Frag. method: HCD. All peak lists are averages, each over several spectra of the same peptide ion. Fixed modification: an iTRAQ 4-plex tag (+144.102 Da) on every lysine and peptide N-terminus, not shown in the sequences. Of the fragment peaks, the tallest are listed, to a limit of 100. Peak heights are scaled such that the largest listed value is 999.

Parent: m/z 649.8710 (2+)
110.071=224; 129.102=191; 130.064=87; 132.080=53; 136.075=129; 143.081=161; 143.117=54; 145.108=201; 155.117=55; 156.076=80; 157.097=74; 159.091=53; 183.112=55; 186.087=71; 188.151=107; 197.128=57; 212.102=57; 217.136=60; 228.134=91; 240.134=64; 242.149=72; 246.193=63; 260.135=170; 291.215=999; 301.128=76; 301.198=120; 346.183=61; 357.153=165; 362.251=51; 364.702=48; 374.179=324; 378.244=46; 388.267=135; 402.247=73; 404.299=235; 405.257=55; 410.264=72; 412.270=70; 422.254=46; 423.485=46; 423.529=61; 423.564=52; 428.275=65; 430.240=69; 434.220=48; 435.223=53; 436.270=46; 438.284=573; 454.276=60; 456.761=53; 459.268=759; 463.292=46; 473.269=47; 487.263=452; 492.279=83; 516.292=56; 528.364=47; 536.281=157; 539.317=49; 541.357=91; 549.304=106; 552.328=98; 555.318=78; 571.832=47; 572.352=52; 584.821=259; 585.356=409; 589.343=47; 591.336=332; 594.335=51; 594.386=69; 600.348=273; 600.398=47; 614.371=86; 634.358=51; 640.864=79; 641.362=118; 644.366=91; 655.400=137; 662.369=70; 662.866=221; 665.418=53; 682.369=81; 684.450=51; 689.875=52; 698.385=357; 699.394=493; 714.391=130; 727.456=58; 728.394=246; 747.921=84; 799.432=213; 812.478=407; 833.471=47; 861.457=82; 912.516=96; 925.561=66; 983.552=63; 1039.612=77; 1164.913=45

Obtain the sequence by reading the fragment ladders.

Precursor m/z = 649.8710, charge = 2+, neutral mass = 1297.727 Da.

Series: y; read from: C-terminus; start: water plus a proton (19.018):
y1 291.215: +272.197 = K(+144.10)
y2 438.284: +147.069 = F
y3 585.356: +147.072 = F
y4 699.394: +114.038 = N
y5 812.478: +113.084 = L/I
y6 925.561: +113.083 = L/I
y7 1039.612: +114.051 = N
The gap from the last y ion to the whole peptide (MH+) is 259.12, which corresponds to D with the terminal +144.10

b series read N-terminus first; origin at a proton (1.007):
b1 260.135: +259.128 = D with the terminal +144.10
b2 374.179: +114.044 = N
b3 487.263: +113.084 = L/I
b4 600.348: +113.085 = L/I
b5 714.391: +114.043 = N
b6 861.457: +147.066 = F
Interval from the last b ion to the full peptide (MH+ less H2O): 419.27 = a gap (could be F + K(+144.10), in either order)

This spectrum was matched to DNILNFFK, which has a computed mass of 1297.727 Da. The steps do not tell L from I, so the letters chosen there are not shown by the ladders.

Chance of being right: 0.99
Annotation: y1 = 291.215, y2 = 438.284, y3 = 585.356, y4 = 699.394, y5 = 812.478, y6 = 925.561, y7 = 1039.612, b1 = 260.135, b2 = 374.179, b3 = 487.263, b4 = 600.348, b5 = 714.391, b6 = 861.457, y4-NH3 = 682.369, b2-NH3 = 357.153, a2 = 346.183, a3 = 459.268, a4 = 572.352, a6 = 833.471, parent-H2O++ = 640.864, parent-NH3++ = 641.362, internal-NI = 228.134, cleaved tag = 145.108